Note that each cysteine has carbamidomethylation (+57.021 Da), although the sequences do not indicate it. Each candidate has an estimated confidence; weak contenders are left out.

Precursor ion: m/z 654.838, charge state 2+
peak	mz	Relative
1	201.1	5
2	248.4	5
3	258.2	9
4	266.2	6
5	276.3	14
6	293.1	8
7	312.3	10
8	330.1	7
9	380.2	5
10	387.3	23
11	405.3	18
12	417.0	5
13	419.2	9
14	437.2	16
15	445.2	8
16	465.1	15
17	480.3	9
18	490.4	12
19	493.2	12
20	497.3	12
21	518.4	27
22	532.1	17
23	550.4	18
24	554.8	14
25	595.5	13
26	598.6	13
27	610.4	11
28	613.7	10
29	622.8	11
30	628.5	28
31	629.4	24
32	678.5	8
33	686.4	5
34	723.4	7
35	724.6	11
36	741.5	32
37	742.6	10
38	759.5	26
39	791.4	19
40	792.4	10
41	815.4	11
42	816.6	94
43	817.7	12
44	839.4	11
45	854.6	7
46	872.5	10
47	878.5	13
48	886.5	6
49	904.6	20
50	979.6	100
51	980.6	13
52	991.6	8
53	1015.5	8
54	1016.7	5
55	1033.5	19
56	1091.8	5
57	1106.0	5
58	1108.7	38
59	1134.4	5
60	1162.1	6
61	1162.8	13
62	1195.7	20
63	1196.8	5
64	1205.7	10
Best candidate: LSEYGLQLQ(+0.98)EK
Match confidence: very strong
Modifications: deamidation on Q9 | Elemental formula: C58H93N13O21 | Calculated monoisotopic mass: 1307.6609 Da | Matched intensity: 65% | Cleavages seen: 9 of 10 | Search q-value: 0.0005 | Protein: Small ribosomal subunit protein uS4 (rpsD, P21466) | Protein's organism: Bacillus subtilis | Order not fixed by the main ion series: L6-Q7
Labelled peaks: b2 at 201.1, y2 at 276.3, b3-H2O at 312.3, y6(2+) at 380.2, y3-H2O at 387.3, y3 at 405.3, y8(2+) at 490.4, b4 at 493.2, y4 at 518.4, b5 at 550.4, y10(2+) at 598.6, y5-H2O at 628.5, y6-H2O at 741.5, y6-H2O+i at 742.6, y6 at 759.5, b7 at 791.4, b7+i at 792.4, y7 at 816.6, y7+i at 817.7, b8-H2O at 886.5, b8 at 904.6, y8 at 979.6, y8+i at 980.6, b9 at 1033.5, y9 at 1108.7, b10 at 1162.8, y10 at 1195.7, y10+i at 1196.8

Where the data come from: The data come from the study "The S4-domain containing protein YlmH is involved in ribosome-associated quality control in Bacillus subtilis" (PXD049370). Sample: Bacillus subtilis subsp. subtilis str. 168. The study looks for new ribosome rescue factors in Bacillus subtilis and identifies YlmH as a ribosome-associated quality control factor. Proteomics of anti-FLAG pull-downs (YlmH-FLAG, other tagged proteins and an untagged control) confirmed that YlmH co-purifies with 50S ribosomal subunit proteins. FLAG-tagged protein pulled down with anti-FLAG M2 beads from LB-grown cells, SDS-PAGE, in-gel trypsin digestion, C18 cleanup; Easy-nLC 1200, 50 cm C18 column, 60 min gradient, Q Exactive Plus, HCD, label-free. Sample details: strain: 168; material: cells; medium: LB; extract: anti-FLAG affinity pull-down, in-gel tryptic digest. Enzymatic digestion was performed using trypsin. Spectra were acquired on Q Exactive Plus. Expect fragment mass errors of up to 0.5 m/z.